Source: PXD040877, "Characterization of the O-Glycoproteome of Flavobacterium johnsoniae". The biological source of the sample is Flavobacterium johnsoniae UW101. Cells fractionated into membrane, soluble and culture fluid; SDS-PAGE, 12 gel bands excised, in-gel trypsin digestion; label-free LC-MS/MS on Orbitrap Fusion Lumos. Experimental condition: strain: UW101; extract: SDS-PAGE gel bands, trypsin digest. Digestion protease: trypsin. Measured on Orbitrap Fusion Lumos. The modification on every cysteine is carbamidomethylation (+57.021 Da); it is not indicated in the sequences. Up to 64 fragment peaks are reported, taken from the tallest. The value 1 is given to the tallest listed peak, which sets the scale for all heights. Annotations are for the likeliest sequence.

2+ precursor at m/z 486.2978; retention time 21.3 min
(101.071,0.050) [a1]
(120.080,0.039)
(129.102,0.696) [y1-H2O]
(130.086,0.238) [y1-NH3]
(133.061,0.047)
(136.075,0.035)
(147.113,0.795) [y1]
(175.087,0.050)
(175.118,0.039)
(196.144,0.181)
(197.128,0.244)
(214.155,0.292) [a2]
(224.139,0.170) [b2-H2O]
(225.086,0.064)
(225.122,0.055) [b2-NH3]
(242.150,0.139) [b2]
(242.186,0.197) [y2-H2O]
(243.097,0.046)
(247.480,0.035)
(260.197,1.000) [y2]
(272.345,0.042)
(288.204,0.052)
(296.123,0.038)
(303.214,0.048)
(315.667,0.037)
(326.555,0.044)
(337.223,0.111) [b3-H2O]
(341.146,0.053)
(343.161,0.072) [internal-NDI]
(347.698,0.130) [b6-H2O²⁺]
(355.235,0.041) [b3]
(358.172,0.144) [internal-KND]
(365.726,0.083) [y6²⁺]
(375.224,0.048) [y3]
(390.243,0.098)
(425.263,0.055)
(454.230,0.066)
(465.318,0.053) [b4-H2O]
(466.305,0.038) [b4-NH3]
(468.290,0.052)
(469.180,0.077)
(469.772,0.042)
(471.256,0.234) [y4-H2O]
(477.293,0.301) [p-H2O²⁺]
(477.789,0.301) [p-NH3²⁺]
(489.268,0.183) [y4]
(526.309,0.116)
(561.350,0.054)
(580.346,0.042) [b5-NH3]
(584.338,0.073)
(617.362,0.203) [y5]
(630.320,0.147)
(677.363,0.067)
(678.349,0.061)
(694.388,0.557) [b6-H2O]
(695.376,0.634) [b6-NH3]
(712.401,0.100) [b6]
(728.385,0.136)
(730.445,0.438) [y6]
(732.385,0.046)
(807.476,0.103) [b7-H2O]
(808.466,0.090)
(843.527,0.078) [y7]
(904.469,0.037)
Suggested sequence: QLLKNDIK (confident)
Mods: none
Cleavages seen: 7 of 7
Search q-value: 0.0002
Protein: Chitinase ChiA (chiA, A5FB63)
Position in protein: 1205-1212
Organism: Flavobacterium johnsoniae
Measured neutral mass: 970.581 Da
Residues the ladder does not order: none